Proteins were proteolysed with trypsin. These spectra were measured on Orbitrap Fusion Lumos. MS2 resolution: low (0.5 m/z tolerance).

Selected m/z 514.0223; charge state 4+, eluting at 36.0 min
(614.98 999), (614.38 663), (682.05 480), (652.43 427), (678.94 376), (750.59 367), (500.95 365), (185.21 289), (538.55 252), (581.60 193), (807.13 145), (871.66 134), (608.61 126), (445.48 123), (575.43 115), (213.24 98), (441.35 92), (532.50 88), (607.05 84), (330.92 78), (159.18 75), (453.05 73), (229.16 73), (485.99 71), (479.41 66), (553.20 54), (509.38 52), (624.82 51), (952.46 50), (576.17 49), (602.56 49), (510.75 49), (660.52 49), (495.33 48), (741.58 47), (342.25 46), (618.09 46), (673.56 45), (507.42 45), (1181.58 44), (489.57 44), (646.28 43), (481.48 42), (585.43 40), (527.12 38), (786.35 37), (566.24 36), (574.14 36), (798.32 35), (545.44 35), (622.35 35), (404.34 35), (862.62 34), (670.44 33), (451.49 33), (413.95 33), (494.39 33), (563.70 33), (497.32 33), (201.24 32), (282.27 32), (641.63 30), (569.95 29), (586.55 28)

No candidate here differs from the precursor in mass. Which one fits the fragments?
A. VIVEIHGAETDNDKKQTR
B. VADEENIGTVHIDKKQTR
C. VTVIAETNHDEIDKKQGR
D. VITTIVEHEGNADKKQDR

A fits best.

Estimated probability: 99%
Ion assignments: 185.21 a2 | 213.24 b2 | 404.34 y3 | 441.35 b4 | 445.48 y7^2 | 500.95 y13^3 | 532.50 y4 | 538.55 y14^3 | 575.43 y15-H2O^3 | 581.60 y15^3 | 608.61 y16-H2O^3 or y10-H2O^2 | 614.38 y16^3 | 618.09 y10^2 | 652.43 y17^3 | 660.52 y5 | 682.05 y12^2 | 750.59 y13^2 | 807.13 y14^2 | 871.66 y15^2